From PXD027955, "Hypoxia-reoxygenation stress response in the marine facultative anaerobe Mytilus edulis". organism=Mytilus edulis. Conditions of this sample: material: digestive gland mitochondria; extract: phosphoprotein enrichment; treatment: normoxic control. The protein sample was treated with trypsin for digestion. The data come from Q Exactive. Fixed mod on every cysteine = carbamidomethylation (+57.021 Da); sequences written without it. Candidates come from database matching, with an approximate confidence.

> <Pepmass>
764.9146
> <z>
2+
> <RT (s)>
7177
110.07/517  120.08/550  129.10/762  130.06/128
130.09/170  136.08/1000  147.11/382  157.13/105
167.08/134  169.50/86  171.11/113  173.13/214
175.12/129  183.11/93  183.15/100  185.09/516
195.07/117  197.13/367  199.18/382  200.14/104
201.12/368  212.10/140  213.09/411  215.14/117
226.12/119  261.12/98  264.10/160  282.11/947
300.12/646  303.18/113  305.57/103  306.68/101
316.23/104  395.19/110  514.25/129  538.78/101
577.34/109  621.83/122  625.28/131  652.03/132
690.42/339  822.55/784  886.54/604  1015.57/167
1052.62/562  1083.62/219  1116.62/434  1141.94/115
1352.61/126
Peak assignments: 147.11 = y1 | 577.34 = y5 | 690.42 = y6 | 886.54 = y8 | 1015.57 = y9 | 1116.62 = y10 | 213.09 = b2 | 300.12 = b3 | 514.25 = b5 | 129.10 = y1-H2O | 130.09 = y1-NH3 | 195.07 = b2-H2O | 282.11 = b3-H2O | 395.19 = b4-H2O | 625.28 = b6-H2O | 185.09 = a2
Possible identities:
#1 DPSLTEPVIM[Oxidation]GLLK | 99%
PTMs: oxidation on M10 | Chemical formula: C68H117N15O22S | Calculated monoisotopic mass: 1527.8218 Da | Precursor error: -4.7 ppm | Backbone bonds with an ion: 8 of 13 | Precursor neutral mass: 1527.815 Da | Residues the ladder does not order: D1-P2, P7-V8, M10-L13